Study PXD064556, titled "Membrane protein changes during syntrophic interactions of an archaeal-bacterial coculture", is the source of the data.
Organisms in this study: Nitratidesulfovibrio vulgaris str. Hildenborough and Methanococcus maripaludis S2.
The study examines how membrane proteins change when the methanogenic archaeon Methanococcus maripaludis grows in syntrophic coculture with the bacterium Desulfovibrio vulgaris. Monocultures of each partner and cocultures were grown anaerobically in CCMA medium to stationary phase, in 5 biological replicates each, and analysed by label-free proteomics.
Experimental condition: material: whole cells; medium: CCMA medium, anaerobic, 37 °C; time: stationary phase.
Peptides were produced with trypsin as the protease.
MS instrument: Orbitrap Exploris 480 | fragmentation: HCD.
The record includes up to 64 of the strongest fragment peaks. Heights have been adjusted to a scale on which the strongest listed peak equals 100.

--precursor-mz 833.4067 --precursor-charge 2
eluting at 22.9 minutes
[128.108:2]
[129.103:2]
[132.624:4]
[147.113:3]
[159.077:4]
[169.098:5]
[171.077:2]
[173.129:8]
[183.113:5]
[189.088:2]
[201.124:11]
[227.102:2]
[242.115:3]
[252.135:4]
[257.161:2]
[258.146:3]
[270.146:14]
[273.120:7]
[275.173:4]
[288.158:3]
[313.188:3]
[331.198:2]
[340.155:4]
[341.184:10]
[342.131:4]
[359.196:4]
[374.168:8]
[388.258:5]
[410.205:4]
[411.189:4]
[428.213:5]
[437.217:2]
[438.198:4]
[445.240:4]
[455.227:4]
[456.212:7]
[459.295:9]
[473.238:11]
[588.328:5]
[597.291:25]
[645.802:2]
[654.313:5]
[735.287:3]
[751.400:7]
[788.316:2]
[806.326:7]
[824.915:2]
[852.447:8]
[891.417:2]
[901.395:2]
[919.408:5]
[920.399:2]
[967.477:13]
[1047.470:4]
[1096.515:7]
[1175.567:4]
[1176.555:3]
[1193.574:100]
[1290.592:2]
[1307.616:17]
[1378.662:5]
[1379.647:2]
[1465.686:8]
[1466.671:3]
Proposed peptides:
1) VTSANPEDTYEALQK (99%)
PTMs: none
Calculated monoisotopic mass: 1664.7893 Da
Mass error: +5.7 ppm
Share of listed intensity explained: 82%
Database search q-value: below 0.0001
From protein: Chaperone protein ClpB (clpB, Q72AW6)
Taxon: Nitratidesulfovibrio vulgaris
Residues whose order the peaks leave open: V1-T2, Y10-E11
Ions assigned: y1-H2O (129.10); y1 (147.11); int. SA (159.08); int. TS-H2O (171.08); a2 (173.13); b2-H2O (183.11); int. TS (189.09); b2 (201.12); int. PE (227.10); y2-H2O (257.16); y2-NH3 (258.15); b3-H2O (270.15); int. SAN (273.12); y2 (275.17); b3 (288.16); int. ALQ (313.19); a4 (331.20); b4-H2O (341.18); int. PED (342.13); b4 (359.20); int. TSAN (374.17); y3 (388.26); a5 (445.24); b5-H2O (455.23); b5-NH3 (456.21); y4 (459.30); b5 (473.24); y10^2+ (597.29); y11-NH3^2+ (645.80); y11^2+ (654.31); int. PEDTYE (735.29); y6 (751.40); y7 (852.45); y8 (967.48); y9 (1096.52); y10-H2O (1175.57); y10-NH3 (1176.56); y10 (1193.57); y11-NH3 (1290.59); y11 (1307.62); y12 (1378.66); y13 (1465.69)